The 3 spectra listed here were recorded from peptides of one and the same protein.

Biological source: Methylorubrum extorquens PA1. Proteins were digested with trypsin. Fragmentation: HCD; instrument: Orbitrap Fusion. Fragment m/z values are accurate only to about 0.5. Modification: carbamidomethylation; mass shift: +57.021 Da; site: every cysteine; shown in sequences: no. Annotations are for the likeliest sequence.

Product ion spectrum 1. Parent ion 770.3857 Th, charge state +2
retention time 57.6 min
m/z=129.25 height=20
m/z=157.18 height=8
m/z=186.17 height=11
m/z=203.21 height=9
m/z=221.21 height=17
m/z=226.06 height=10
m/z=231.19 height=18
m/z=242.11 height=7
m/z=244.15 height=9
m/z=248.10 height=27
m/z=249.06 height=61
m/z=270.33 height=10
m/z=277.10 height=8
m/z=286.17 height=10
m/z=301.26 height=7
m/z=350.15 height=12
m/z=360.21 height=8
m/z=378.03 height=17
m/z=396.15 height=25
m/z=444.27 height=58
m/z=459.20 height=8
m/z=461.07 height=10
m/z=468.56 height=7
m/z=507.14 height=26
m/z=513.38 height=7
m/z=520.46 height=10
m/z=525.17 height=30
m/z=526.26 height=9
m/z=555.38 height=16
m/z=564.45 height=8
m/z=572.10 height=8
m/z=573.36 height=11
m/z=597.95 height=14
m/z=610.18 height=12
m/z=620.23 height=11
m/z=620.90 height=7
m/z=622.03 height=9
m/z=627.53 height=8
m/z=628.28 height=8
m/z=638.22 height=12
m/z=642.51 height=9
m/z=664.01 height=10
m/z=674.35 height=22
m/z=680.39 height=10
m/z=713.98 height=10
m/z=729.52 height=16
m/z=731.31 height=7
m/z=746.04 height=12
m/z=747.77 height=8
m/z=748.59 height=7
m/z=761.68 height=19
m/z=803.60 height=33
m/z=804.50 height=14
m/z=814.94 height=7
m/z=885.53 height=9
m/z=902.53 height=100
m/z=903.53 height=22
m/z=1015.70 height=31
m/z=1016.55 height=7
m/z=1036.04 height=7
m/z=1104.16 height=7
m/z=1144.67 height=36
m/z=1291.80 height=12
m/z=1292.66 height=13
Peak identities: y2 +TK (248.10), y4 +PV (444.27), y5 +E (573.36), y6 +T (674.35), y7 +E (803.60), y8 +V (902.53), y9 +I (1015.70), y10 +E (1144.67), y11 +F (1291.80), b2 +M[Oxidation]T (249.06), b3 +F (396.15), b4 +E (525.17), b5 +I (638.22), b11 (1292.66), y5-H2O (555.38), b4-H2O (507.14), b5-H2O (620.23), a2 (221.21), y2-NH3 or b2-H2O (231.19), precursor-H2O^2 (761.68), b4 isotope (526.26), y7 isotope (804.50), y8 isotope (903.53), y9 isotope (1016.55)
Proposed peptides: {"M[Oxidation]TFEIVETEPVTK": 0.99}

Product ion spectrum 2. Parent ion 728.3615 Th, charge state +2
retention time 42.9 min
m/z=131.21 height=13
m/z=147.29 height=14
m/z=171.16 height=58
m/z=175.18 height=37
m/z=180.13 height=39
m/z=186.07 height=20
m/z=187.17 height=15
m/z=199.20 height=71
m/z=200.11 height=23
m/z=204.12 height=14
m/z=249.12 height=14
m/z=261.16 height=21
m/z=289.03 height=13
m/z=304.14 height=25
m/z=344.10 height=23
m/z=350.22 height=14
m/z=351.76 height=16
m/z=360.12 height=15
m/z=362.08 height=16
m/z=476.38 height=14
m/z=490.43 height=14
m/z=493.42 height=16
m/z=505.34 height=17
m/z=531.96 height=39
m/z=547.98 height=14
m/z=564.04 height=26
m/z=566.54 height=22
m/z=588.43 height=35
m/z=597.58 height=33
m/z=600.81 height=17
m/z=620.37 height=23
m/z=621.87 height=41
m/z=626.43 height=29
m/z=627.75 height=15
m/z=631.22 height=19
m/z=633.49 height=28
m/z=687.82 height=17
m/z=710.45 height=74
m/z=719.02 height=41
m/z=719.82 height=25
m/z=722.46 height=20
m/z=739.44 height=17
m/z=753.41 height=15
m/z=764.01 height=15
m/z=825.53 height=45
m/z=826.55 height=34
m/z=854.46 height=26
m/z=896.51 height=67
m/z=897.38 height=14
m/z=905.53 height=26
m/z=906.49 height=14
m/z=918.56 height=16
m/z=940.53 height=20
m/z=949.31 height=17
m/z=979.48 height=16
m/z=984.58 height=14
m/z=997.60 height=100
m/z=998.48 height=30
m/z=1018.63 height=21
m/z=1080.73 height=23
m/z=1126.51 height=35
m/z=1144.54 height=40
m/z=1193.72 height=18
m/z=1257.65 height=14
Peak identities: y1 +R (175.18), y2 +E (304.14), y6 (710.45), y7 +D (825.53), y8 +A (896.51), y9 +T (997.60), y10 +M[Oxidation] (1144.54), y11 +I (1257.65), b2 +VV (199.20), y9-H2O (979.48), a2 (171.16), y8 isotope (897.38), y9 isotope (998.48)
Proposed peptides: {"VVIM[Oxidation]TADGSYVER": 0.99}

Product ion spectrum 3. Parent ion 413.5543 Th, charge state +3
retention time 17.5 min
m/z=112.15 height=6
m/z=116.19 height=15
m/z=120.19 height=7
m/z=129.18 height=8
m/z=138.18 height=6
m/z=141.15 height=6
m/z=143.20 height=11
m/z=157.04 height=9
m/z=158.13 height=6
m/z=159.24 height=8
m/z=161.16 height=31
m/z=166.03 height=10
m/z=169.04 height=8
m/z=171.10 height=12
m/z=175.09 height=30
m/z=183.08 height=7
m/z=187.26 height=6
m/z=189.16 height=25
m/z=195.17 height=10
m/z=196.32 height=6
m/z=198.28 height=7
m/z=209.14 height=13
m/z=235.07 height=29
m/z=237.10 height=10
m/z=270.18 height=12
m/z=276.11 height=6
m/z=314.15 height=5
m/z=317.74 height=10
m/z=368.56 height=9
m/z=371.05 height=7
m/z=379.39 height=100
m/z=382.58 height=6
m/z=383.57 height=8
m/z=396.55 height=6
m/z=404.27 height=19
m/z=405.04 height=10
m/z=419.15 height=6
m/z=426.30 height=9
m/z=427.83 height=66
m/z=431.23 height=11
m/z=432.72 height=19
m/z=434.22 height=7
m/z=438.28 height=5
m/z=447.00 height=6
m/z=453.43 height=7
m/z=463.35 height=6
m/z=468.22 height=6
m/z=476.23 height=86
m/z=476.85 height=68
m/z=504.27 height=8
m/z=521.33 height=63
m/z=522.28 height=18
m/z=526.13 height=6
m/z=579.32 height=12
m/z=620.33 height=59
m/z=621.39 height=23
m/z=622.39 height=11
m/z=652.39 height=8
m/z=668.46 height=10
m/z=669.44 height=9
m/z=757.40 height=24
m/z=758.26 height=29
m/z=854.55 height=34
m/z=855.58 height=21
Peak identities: y1 +R (175.09), y2 +T (276.11), y4 +TG (434.22), y5 +S (521.33), y6 +V (620.33), y7 +H (757.40), y7^2 (379.39), y8 +P (854.55), y8^2 (427.83), y9^2 +P (476.23), b2 +TS (189.16), y1-H2O (157.04), y5-NH3 (504.27), b2-H2O (171.10), b3-H2O (270.18), a2 (161.16), y5 isotope (522.28), y6 isotope (621.39), y8 isotope (855.58)
Proposed peptides: {"TSVPPHVSTGTR": 0.99}

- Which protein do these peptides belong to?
  Elongation factor P (efp, B7KT38).

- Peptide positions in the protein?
  MTFEIVETEPVTK (130-142), TSVPPHVSTGTR (161-172), VVIMTADGSYVER (173-185).

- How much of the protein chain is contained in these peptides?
  20% (38 of 188 residues).